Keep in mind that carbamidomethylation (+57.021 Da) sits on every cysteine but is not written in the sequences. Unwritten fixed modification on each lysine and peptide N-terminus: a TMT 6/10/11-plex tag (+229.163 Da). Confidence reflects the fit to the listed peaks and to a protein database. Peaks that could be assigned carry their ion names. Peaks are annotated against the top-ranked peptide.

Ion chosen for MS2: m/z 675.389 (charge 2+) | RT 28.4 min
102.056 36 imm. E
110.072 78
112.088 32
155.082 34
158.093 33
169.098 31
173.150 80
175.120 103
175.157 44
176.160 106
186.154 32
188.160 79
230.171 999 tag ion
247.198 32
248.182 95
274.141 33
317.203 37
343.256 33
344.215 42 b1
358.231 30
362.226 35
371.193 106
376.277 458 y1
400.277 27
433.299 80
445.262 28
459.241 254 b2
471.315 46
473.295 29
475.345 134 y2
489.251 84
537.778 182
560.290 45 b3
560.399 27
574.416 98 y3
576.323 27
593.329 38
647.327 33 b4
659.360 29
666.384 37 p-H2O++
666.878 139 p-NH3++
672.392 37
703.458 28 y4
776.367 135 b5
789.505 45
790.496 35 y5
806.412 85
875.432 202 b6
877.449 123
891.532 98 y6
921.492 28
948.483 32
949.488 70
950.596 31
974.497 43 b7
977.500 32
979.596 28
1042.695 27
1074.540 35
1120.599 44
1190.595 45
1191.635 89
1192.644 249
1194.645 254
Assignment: NDTSEVVK [very high, 99%]
Mods: only the fixed ones | Molecular formula: C52[13C]8H102N12[15N]2O20 | Intensity explained: 49% | Cleavages seen: 7 of 7 | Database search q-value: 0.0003 | Species: Oreochromis niloticus | Order taken from the database: none

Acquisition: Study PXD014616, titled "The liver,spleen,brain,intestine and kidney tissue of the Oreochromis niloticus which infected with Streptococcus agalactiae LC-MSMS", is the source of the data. Sample species: Oreochromis niloticus niloticus. Recorded for this sample: fraction: 5. The digestion used trypsin. Which instrument and fragmentation? Q Exactive and HCD.